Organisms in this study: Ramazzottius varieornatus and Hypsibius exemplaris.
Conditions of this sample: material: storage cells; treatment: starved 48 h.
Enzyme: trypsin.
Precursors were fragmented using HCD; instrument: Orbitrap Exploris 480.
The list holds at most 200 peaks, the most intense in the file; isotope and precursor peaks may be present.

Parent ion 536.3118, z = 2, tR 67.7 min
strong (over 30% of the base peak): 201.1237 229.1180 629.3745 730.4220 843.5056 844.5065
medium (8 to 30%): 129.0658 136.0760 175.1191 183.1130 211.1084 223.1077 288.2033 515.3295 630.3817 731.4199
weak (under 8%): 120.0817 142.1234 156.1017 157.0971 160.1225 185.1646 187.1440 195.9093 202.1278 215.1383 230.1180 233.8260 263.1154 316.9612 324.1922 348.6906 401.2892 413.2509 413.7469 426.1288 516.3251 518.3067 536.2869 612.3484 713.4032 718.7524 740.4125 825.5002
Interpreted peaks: y(1) 175.1191, LT-CO internal 187.1440, a(2) 201.1237, a(2) isotope 202.1278, b(2)-H2O 211.1084, LT internal 215.1383, b(2) 229.1180, y(2) 288.2033, b(3)-H2O 324.1922, y(3) 401.2892, y(7)-H2O++ 413.2509, y(7)-NH3++ 413.7469, y(4) 515.3295, y(5)-NH3 612.3484, y(5) 629.3745, y(5) isotope 630.3817, y(6) 730.4220, y(6) isotope 731.4199, y(7)-H2O 825.5002, y(7) 843.5056, y(7) isotope 844.5065
First choice: EVLTNNLLR
How sure: very strong
Monoisotopic mass: 1070.6084 Da | Bond coverage: 7 of 8 | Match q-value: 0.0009 | Protein's organism: Hypsibius exemplaris | Measured neutral mass: 1070.609 Da | Residues the ladder does not order: E1-V2